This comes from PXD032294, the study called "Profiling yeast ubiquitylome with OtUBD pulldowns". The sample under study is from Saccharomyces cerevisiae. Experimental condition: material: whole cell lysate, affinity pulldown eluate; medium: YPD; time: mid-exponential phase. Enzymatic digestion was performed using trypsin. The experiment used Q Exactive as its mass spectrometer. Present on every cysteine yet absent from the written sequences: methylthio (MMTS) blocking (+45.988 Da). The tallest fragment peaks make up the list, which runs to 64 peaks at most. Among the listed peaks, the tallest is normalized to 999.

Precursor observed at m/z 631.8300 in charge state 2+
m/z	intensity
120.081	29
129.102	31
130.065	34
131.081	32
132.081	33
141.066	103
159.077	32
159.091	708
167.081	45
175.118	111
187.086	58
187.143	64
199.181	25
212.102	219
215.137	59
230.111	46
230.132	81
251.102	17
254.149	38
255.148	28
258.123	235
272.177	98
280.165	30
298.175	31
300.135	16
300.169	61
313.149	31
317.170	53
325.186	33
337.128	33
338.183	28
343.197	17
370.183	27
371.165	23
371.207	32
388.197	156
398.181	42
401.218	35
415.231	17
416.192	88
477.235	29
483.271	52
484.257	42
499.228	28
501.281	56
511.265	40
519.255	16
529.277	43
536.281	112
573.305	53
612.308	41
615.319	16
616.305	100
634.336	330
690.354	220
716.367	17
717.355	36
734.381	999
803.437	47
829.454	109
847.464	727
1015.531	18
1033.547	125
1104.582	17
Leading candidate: GTAWLTPPTYR
Conf.: very strong, 99%
Molecular formula: C59H87N15O16; Precursor error: -0.1 ppm; Share of listed intensity explained: 76%; Backbone bonds with an ion: 8 of 10; Source protein: Protein RCR2 (RCR2, Q03446); Residues: 75-85; Protein's organism: Saccharomyces cerevisiae; Precursor neutral mass: 1261.645 Da; Order taken from the database: G1-T2, P8-T9
Annotation:
  131.081 a(2)
  141.066 b(2)-18
  159.077 b(2)
  159.091 immonium W
  175.118 y(1)
  187.143 LT-28 internal
  212.102 b(3)-18
  215.137 LT internal
  230.111 b(3)
  258.123 AW internal
  272.177 WL-28 internal
  300.169 WL internal
  317.170 y(5)^2+
  338.183 y(2)
  371.207 AWL internal
  388.197 a(4)
  398.181 b(4)-18
  401.218 WLT internal
  415.231 y(7)-18^2+
  416.192 b(4)
  501.281 a(5)
  511.265 b(5)-18
  519.255 y(4)-17
  529.277 b(5)
  536.281 y(4)
  612.308 b(6)-18
  615.319 y(5)-18
  616.305 y(5)-17
  716.367 y(6)-18
  717.355 y(6)-17
  734.381 y(6)
  829.454 y(7)-18
  847.464 y(7)
  1015.531 y(8)-18
  1033.547 y(8)
  1104.582 y(9)